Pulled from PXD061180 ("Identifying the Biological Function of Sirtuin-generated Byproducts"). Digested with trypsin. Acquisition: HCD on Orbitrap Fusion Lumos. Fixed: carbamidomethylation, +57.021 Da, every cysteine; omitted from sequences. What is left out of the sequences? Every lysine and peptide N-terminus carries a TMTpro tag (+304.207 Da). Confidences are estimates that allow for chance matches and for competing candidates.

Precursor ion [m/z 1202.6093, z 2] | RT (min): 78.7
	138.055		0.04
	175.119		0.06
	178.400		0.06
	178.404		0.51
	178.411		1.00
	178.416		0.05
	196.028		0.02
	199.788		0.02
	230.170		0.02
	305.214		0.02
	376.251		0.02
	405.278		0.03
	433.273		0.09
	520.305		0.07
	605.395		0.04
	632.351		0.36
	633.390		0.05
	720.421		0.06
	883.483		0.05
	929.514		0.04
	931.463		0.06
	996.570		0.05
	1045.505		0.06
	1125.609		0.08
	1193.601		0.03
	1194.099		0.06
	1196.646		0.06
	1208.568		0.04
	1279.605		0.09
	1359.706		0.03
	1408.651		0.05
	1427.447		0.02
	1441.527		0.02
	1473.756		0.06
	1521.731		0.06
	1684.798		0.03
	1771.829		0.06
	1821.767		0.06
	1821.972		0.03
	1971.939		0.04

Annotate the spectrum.
y1 +R (175.119), y5 (632.351), y8 +PSD (931.463), y9 +N (1045.505), y10 +Y (1208.568), y11 +A (1279.605), y12 +E (1408.651), y13 +L (1521.731), y14 +Y (1684.798), y15 +S (1771.829), y17 +SL (1971.939), b1 +Q (433.273), b2 +S (520.305), b3 +L (633.390), b4 +S (720.421), b5 +Y (883.483), b6 +L (996.570), b7 +E (1125.609), b8 +A (1196.646), b9 +Y (1359.706), b10 +N (1473.756), a1 (405.278), a3 (605.395), p-18^2 (1193.601), p-17^2 (1194.099), intact tag (305.214)

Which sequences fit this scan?
QSLSYLEAYNPSDGTWLR, very strong

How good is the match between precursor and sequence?
Theory gives m/z 1202.6088; the error is then +0.4 ppm.

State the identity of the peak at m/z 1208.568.
It is y10 at m/z 1208.568: the last 10 residues (YNPSDGTWLR), charge 1+.

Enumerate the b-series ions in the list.
b1, b2, b3, b4, b5, b6, b7, b8, b9 and b10.

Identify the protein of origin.
Kelch-like ECH-associated protein 1 (KEAP1, Q14145), residues 337 to 354.